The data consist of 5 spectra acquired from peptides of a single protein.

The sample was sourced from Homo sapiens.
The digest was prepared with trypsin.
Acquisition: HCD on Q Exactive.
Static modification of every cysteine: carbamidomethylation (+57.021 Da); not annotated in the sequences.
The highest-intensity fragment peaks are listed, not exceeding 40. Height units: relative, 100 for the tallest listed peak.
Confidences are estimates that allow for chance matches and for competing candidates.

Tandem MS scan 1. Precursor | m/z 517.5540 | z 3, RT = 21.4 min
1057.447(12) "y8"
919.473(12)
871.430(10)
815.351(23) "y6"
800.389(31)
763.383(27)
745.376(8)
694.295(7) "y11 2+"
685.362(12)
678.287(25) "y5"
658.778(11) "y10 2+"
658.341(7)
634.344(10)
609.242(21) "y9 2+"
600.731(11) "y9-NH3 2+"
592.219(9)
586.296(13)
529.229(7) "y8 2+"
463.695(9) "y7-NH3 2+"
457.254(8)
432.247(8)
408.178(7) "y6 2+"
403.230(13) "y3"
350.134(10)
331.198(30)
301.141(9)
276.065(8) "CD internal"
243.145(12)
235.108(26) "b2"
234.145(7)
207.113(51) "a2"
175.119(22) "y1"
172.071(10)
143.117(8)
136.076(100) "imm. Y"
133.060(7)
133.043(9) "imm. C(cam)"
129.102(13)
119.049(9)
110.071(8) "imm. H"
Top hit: YAVCNQHCDIDR [very high, 99%]

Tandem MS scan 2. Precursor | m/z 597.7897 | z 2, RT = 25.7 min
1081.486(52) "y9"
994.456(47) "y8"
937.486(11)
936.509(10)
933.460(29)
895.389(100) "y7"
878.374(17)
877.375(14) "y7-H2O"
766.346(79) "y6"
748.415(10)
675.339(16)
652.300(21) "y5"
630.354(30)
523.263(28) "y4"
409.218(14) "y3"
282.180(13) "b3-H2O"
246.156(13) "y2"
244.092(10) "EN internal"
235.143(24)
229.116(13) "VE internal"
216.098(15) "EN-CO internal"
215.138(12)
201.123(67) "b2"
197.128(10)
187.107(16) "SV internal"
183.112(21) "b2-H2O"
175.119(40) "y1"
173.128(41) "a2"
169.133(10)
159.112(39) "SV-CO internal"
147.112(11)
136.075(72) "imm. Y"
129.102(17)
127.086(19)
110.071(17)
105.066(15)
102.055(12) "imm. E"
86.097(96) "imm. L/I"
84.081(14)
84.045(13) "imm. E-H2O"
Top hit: LSVENENYAR [very high, 99%]

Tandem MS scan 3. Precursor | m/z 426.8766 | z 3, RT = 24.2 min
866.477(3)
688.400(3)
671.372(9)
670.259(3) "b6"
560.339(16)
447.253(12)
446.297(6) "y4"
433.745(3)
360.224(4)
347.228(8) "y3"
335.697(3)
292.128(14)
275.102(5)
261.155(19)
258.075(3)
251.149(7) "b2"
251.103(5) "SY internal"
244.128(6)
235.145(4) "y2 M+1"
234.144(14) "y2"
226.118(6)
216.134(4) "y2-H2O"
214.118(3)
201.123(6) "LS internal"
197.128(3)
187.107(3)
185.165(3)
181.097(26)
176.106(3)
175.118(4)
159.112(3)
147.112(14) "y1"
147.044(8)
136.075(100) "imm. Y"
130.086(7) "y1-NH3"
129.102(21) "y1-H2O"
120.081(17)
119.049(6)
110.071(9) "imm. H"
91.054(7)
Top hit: LHGDCSYVLSK [very high, 99%]

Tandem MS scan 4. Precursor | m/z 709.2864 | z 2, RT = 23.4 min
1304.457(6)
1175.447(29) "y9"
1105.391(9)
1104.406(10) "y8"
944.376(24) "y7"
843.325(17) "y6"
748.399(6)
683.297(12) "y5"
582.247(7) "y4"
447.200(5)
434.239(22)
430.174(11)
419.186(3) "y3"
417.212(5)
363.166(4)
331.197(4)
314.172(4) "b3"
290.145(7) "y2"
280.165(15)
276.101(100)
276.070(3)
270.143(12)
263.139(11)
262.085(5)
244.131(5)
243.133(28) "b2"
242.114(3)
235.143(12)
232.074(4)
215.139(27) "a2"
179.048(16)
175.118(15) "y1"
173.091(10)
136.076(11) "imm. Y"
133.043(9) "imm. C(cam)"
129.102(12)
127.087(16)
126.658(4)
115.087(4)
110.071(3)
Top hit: LEACTCTYEDR [very high, 99%]

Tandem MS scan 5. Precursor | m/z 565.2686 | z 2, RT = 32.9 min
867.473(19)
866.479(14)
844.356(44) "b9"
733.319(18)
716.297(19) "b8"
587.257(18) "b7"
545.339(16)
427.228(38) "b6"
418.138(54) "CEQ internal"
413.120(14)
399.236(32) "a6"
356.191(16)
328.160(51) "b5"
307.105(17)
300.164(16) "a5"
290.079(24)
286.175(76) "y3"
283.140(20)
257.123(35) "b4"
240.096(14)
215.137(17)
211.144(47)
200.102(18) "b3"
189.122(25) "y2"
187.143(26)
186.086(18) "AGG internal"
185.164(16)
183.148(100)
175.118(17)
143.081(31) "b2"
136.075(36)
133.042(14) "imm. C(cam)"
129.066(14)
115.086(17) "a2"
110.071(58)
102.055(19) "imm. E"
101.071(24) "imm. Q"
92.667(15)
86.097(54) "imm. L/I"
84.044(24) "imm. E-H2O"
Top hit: AAGGAVCEQPLG [very high, 99%]

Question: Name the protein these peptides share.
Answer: Mucin-5B (MUC5B, Q9HC84).